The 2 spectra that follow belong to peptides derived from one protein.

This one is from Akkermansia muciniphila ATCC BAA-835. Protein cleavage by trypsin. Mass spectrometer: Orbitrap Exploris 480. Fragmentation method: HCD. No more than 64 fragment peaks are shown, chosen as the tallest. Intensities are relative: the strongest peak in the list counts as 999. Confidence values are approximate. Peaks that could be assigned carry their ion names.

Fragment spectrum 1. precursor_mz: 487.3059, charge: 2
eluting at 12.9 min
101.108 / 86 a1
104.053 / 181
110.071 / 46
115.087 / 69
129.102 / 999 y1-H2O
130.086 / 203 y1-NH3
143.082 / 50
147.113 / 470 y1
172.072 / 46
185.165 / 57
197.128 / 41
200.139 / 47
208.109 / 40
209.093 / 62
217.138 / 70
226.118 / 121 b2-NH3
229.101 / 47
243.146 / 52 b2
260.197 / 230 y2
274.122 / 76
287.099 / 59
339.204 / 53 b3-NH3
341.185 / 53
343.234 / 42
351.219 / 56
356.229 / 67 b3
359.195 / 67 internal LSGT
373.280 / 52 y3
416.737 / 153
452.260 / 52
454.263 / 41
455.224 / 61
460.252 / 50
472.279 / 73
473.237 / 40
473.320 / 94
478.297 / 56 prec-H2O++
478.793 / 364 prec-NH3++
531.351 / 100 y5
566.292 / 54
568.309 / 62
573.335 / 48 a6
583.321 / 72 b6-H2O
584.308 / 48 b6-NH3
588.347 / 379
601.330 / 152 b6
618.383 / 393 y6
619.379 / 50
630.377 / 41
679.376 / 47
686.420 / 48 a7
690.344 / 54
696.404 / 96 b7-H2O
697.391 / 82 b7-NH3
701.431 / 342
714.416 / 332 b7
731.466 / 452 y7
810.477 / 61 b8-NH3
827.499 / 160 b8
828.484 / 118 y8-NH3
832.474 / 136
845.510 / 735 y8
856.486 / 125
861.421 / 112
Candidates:
- KNLSGTILK, firm, 99%
Probably co-isolated: AAMLDVARK [z=2] - b2 143.082 | b3 274.122 | y4 473.320 | y5 588.347 | y6 701.431 | y7 832.474

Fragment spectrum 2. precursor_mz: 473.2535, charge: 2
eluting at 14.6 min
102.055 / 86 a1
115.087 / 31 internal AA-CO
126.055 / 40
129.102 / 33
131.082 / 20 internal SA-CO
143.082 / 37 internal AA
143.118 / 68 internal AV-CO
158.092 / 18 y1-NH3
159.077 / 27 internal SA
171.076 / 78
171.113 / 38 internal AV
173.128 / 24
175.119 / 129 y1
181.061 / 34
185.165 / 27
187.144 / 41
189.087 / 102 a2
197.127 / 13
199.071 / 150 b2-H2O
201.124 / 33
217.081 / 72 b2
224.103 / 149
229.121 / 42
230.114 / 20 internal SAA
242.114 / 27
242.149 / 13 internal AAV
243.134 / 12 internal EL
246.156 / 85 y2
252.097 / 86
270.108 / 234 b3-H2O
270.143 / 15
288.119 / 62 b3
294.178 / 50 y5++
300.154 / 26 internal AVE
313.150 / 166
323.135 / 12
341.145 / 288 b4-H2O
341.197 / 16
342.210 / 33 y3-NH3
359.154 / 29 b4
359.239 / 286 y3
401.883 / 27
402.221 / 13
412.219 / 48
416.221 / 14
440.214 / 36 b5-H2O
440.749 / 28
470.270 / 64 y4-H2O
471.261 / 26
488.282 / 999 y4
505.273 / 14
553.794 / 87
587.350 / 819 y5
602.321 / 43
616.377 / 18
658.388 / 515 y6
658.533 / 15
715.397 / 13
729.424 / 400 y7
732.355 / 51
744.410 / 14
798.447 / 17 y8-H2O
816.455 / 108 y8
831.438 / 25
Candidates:
- ESAAVELAR, firm, 99%

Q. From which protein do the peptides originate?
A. nucleoside-diphosphate kinase (Amuc_1580, B2ULL3).

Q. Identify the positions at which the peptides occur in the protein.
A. KNLSGTILK (20-28), ESAAVELAR (131-139).

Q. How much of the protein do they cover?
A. A total of 18 of 151 residues (12%).